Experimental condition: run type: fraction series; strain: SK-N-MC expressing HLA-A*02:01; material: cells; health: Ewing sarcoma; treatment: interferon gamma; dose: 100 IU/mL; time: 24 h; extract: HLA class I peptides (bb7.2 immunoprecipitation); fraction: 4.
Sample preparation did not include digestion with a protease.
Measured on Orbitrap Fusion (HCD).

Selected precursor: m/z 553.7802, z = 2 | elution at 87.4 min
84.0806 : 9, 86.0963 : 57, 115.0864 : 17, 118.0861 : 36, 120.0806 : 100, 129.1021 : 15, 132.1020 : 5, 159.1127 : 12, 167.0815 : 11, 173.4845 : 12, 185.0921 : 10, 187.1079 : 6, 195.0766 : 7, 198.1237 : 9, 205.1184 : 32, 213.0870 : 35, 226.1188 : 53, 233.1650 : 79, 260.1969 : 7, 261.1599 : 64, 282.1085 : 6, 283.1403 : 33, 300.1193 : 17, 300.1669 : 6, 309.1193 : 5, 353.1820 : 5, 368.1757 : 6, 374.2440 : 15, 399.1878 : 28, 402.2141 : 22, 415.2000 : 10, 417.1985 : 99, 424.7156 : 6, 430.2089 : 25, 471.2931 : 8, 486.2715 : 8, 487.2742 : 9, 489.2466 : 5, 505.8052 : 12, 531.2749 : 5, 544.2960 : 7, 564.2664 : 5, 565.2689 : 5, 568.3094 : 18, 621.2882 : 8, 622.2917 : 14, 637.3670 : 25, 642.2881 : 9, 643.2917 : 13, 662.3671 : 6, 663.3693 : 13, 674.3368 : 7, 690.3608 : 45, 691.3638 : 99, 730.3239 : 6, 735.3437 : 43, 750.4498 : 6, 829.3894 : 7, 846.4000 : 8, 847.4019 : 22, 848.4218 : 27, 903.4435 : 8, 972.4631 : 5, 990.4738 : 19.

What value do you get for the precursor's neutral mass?
It comes to 1105.546 Da, via (m/z − 1.00728) × 2.

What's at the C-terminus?
V, valine.

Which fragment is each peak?
118.0861 is y1, 205.1184 is y2, 417.1985 is y4, 564.2664 is y5, 621.2882 is y6, 846.4000 is y8, 261.1599 is b2, 486.2715 is b4, 690.3608 is b6, 187.1079 is y2-H2O, 399.1878 is y4-H2O, 233.1650 is a2, 662.3671 is a6, 185.0921 is int PD-CO, 198.1237 is int PQ-CO, 213.0870 is int PD, 226.1188 is int PQ, 282.1085 is int PDS-H2O, 283.1403 is int PQG, 300.1193 is int PDS, 430.2089 is int PQGF, 642.2881 is int PQGFPD, 86.0963 is immonium L/I, 120.0806 is immonium F

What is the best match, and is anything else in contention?
FLPQGFPDSV (prob. 99%)

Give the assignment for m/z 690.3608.
The signal at m/z 690.3608 corresponds to b6, namely the first 6 residues (FLPQGF), charge 1+.

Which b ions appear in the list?
b2, b4 and b6.

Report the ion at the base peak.
The m/z 120.0806 peak is immonium F, meaning the immonium ion of phenylalanine.